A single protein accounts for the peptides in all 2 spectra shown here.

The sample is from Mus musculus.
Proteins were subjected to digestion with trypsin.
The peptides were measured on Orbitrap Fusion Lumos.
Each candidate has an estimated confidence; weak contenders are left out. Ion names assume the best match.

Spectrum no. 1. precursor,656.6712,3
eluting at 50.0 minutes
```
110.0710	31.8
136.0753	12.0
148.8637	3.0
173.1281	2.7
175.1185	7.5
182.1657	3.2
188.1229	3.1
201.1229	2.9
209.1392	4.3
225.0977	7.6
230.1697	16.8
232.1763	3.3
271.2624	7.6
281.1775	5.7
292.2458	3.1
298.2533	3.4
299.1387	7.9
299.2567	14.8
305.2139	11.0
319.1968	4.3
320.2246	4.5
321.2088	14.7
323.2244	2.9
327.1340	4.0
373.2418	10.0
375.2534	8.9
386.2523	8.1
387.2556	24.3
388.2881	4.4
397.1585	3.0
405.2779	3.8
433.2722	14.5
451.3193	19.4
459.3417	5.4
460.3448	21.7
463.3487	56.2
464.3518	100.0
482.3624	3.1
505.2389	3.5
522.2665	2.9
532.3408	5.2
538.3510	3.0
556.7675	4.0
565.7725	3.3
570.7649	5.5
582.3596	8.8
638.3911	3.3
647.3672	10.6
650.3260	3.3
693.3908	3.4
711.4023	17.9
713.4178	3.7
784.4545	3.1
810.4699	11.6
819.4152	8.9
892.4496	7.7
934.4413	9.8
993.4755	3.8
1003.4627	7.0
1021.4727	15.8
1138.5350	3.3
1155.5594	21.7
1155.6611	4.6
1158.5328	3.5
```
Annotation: 451.32 -> y1, 582.36 -> y2, 711.40 -> y3, 810.47 -> y4, 433.27 -> b1, 532.34 -> b2, 647.37 -> b3, 819.42 -> b5, 934.44 -> b6, 1021.47 -> b7, 1158.53 -> b8, 693.39 -> y3-H2O, 1003.46 -> b7-H2O, 570.76 -> b8-H2O++, 405.28 -> a1, 993.48 -> a7, 110.07 -> immonium H, 305.21 -> tag ion
What it could be:
* [+304.2071]-QVDGDN[+0.9840]SHVEMK[+304.2071]: 99%

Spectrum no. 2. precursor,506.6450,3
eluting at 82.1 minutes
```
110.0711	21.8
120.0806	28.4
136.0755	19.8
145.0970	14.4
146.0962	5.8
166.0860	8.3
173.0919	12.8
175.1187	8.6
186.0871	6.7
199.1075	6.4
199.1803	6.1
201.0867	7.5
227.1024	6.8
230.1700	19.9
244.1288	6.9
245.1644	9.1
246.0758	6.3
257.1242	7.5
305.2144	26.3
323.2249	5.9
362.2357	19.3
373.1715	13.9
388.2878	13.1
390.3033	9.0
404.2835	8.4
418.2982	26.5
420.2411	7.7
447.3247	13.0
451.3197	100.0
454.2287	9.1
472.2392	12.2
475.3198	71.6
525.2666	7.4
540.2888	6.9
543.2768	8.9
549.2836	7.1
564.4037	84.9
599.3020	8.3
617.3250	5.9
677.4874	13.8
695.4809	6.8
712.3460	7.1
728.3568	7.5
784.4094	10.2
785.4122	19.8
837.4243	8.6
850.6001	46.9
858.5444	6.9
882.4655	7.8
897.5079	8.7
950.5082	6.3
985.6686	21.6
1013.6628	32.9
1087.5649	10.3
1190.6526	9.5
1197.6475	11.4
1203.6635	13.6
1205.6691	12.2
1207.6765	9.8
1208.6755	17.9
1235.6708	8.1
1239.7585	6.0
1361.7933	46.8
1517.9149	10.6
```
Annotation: 451.32 -> y1, 564.40 -> y2, 677.49 -> y3, 173.09 -> b2, 244.13 -> b3, 373.17 -> b4, 472.24 -> b5, 543.28 -> b6, 728.36 -> b8, 454.23 -> b5-H2O, 525.27 -> b6-H2O, 145.10 -> a2, 1517.91 -> precursor, 257.12 -> internal AGQ, 305.21 -> tag ion
What it could be:
* TAAEVAGQLIIK[+304.2071]: 99%

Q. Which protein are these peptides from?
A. Transferrin receptor protein 1 (Tfrc, Q62351).

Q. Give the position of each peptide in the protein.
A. QVDGDNSHVEMK (28-39), TAAEVAGQLIIK (592-603).

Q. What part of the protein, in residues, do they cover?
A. Together they cover 24 out of 763 residues (3%).